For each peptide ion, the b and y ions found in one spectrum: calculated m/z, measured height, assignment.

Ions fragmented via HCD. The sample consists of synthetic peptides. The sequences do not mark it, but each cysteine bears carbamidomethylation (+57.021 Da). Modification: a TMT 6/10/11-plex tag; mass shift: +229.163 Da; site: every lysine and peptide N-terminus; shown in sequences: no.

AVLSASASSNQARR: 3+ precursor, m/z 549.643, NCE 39
[166.114,2] y2 2+
[175.119,100] y1
[201.632,5] y3 2+
[265.662,7] y4 2+
[301.207,42] b1
[322.683,9] y5 2+
[331.220,3] y2
[366.199,15] y6 2+
[400.276,62] b2
[402.257,6] y3
[409.715,14] y7 2+
[445.234,11] y8 2+
[488.750,11] y9 2+
[513.360,54] b3
[524.268,9] y10 2+
[530.316,5] y4
[567.784,15] y11 2+
[600.392,48] b4
[624.326,25] y12 2+
[671.429,36] b5
[673.860,24] y13 2+
[731.391,6] y6
[736.905,32] b13 2+
[758.461,23] b6
[818.423,5] y7
[829.498,8] b7
[889.460,3] y8
[916.530,5] b8
[1003.562,1] b9
[1047.529,2] y10
[1134.561,3] y11
[1247.645,1] y12
[1316.701,1] b12

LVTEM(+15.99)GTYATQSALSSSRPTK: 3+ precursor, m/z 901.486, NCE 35
[343.254,100] b1
[376.276,55] y1
[409.258,5] y5 2+
[442.323,55] b2
[543.370,21] b3
[574.376,48] y3
[588.351,10] y9 2+
[631.867,10] y10 2+
[672.413,32] b4
[695.896,13] y11 2+
[746.420,17] y12 2+
[781.939,9] y13 2+
[819.448,10] b5
[863.470,15] y14 2+
[876.470,6] b6
[904.541,7] y6
[942.505,17] y16 2+
[977.518,9] b7
[991.573,23] y7
[1104.657,26] y8
[1175.695,18] y9
[1262.727,23] y10
[1390.785,20] y11
[1491.833,18] y12
[1725.933,10] y14

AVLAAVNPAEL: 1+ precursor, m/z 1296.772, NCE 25
[301.207,2] b1
[400.276,8] b2
[429.234,5] y4
[513.360,13] b3
[543.277,4] y5
[584.397,23] b4
[655.434,40] b5
[754.502,75] b6
[784.420,1] y8
[868.545,100] b7
[897.504,2] y9
[965.598,3] b8
[1036.635,9] b9
[1165.678,25] b10

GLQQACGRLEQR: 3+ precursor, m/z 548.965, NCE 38
[175.119,50] y1
[287.192,12] b1
[303.178,100] y2
[379.717,6] y6 2+
[400.276,38] b2
[432.220,6] y3
[528.334,44] b3
[545.304,12] y4
[550.795,19] b8 2+
[656.393,12] b4
[671.859,56] b10 2+
[727.430,6] b5
[735.888,19] b11 2+

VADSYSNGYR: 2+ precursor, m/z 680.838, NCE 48
[175.119,87] y1
[329.239,51] b1
[338.182,10] y2
[395.204,17] y3
[400.276,22] b2
[509.247,7] y4
[515.303,100] b3
[596.279,7] y5
[602.335,53] b4
[759.342,5] y6
[765.398,13] b5
[846.374,43] y7
[852.430,7] b6
[961.401,4] y8
[966.473,3] b7
[1023.494,1] b8
[1032.438,5] y9

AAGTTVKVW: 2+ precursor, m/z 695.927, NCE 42
[205.097,34] y1
[301.207,93] b1
[372.244,48] b2
[429.266,22] b3
[530.314,70] b4
[544.347,81] b7 2+
[593.882,15] b8 2+
[631.361,100] b5
[661.423,43] y3
[730.430,66] b6
[760.492,22] y4
[861.540,16] y5
[1090.646,22] y8

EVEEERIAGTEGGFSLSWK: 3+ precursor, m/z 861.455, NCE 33
[359.213,30] b1
[376.276,100] y1
[458.281,21] b2
[501.259,30] b6 2+
[557.801,9] b7 2+
[562.355,36] y2
[587.324,36] b3
[649.387,67] y3
[672.354,18] b10 2+
[716.366,67] b4
[736.875,73] b11 2+
[762.471,15] y4
[793.897,24] b13 2+
[845.409,24] b5
[849.503,27] y5
[867.431,33] b14 2+
[869.478,30] y14 2+
[910.947,21] b15 2+
[933.999,73] y15 2+
[967.489,24] b16 2+
[998.521,18] y16 2+
[1011.005,21] b17 2+
[1110.615,33] y8
[1112.576,36] y18 2+

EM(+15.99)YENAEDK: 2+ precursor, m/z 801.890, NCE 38
[359.213,47] b1
[376.276,100] y1
[491.303,23] y2
[506.248,7] b2
[620.345,12] y3
[669.312,2] b3
[691.382,16] y4
[798.354,2] b4
[805.425,21] y5
[912.397,5] b5
[934.468,12] y6
[983.434,2] b6
[1097.531,9] y7
[1227.504,5] b8

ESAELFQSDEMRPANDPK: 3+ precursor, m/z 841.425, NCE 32
[359.213,7] b1
[376.276,5] y1
[435.748,3] y6 2+
[446.245,3] b2
[473.328,100] y2
[517.282,3] b3
[579.319,13] y8 2+
[588.355,1] y3
[643.840,16] y9 2+
[646.325,7] b4
[701.353,1] y10 2+
[702.398,1] y4
[744.869,2] y11 2+
[759.409,8] b5
[826.893,9] b12 2+
[870.488,10] y6
[882.433,2] y13 2+
[906.477,5] b6
[938.975,3] y14 2+
[967.959,2] b15 2+
[1003.496,2] y15 2+
[1025.473,67] b16 2+
[1034.536,2] b7
[1082.531,3] y17 2+
[1236.595,4] b9
[1365.637,2] b10

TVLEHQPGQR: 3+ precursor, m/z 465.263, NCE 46
[175.119,53] y1
[229.130,2] y4 2+
[303.178,6] y2
[331.218,70] b1
[360.199,15] y3
[405.240,3] b5 2+
[430.286,100] b2
[457.252,71] y4
[543.370,67] b3
[585.310,5] y5
[672.413,58] b4
[722.369,3] y6

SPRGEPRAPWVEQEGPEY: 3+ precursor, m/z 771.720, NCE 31
[182.081,43] y1
[378.714,100] b5 2+
[408.177,57] y3
[465.198,29] y4
[505.291,14] b7 2+
[756.420,43] b5
[796.431,43] b12 2+
[860.460,29] b13 2+
[924.981,57] b14 2+
[953.492,100] b15 2+
[1066.540,29] b17 2+